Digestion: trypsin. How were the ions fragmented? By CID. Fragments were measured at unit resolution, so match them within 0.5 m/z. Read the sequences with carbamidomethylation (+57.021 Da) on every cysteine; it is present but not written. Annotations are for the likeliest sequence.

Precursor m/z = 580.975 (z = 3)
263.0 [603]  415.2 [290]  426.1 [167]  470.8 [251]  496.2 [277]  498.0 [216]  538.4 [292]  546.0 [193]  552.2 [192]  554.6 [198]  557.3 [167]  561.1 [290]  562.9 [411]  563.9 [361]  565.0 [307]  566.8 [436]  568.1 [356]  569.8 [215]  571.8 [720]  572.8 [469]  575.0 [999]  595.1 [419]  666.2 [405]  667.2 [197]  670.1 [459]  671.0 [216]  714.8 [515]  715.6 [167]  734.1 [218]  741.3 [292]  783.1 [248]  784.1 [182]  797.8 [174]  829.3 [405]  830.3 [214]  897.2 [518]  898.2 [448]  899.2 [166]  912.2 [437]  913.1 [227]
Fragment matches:
496.2 y4
595.1 y5
666.2 y6
829.3 y7
415.2 y7^2
571.8 y10^2
714.8 y14^2
670.1 b7
912.2 b9
538.4 b10^2
741.3 b14^2
797.8 b15^2
783.1 b8 or y15^2
575.0 prec-18^3
667.2 y6 M+1
671.0 b7 M+1
830.3 y7 M+1
913.1 b9 M+1
Likeliest peptide: (+27.99)-FHGTGAAIEYAVVHLK
Conf.: 85%
Could also be: something unlisted, 15%
Mods: formylation on the N-terminus
Theoretical neutral mass: 1739.8995 Da
Share of listed intensity explained: 51%
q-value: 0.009
Order not fixed by the main ion series: F1-H2, G3-A6, I8-E9, V13-H14